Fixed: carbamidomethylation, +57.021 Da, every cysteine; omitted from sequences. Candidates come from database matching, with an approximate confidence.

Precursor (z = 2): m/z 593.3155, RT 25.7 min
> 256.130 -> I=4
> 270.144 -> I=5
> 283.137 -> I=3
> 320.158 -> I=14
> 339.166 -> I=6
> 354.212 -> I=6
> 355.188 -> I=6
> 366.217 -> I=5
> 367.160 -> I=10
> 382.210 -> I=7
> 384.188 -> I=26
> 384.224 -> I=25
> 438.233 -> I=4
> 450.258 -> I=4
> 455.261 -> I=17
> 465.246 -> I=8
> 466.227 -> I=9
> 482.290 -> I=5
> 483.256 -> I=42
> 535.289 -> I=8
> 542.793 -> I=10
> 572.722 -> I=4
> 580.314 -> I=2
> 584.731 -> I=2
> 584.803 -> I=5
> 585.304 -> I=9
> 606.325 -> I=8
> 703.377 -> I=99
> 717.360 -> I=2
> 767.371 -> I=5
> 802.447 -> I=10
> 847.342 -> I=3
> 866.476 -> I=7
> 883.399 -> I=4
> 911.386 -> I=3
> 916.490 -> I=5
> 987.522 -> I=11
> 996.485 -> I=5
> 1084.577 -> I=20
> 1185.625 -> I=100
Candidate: TPANVPASKPGF
Confidence in the match: 99%
Alternative assignments: nothing close
Modified residues: none
Chemical formula: C54H84N14O16
Calculated monoisotopic mass: 1184.6190 Da
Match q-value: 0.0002
From protein: Phosphogluconate dehydratase (edd, A0A0H3CB86)
Location: 568-579
Organism: Caulobacter vibrioides
What each peak is:
- internal PAS, 256.130
- b3, 270.144
- y3, 320.158
- b4-NH3, 367.160
- internal PANV, 382.210
- b4, 384.188
- internal PASK, 384.224
- a5, 455.261
- b5-H2O, 465.246
- b5-NH3, 466.227
- b5, 483.256
- y5, 535.289
- y11++, 542.793
- b6, 580.314
- precursor-NH3++, 584.803
- y6, 606.325
- y7, 703.377
- y8, 802.447
- b9, 866.476
- y9, 916.490
- y10, 987.522
- y11, 1084.577
- precursor, 1185.625

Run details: The origin of the sample is Caulobacter vibrioides NA1000. Conditions of this sample: strain: NA1000; material: whole cells. The digestion used trypsin. Spectrometer: timsTOF Pro.